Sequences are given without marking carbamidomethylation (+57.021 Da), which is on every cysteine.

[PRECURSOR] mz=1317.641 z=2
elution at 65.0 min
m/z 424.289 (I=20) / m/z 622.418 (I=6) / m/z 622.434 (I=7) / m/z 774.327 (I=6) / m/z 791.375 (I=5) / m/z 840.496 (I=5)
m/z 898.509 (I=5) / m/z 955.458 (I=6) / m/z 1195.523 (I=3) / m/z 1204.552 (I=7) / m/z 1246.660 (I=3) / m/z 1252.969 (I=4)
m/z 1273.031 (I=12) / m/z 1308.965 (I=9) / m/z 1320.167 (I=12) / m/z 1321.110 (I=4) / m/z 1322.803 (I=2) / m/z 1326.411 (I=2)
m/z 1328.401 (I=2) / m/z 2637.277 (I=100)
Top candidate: VKPVVVSMGNYAASGGYYIACNADK
Match confidence: weak, 60%
Precursor neutral mass: 2633.267 Da
Peak labels:
- 424.289: b4
- 622.434: b6
- 840.496: b8
- 791.375: y7
- 1195.523: y23-17^2+

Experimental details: Sample source (organism): Flavobacterium johnsoniae. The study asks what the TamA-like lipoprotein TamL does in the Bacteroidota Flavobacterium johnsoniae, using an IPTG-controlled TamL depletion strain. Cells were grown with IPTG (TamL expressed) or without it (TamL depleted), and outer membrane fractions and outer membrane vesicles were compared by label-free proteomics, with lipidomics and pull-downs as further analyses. Outer membrane or OMV proteins digested by FASP with trypsin; nanoLC (C18 Aurora 25 cm, 60 min gradient) on timsTOF Pro with DDA-PASEF. Conditions of this sample: medium: CYE medium. The proteins were cleaved with trypsin. Instrument | timsTOF Pro.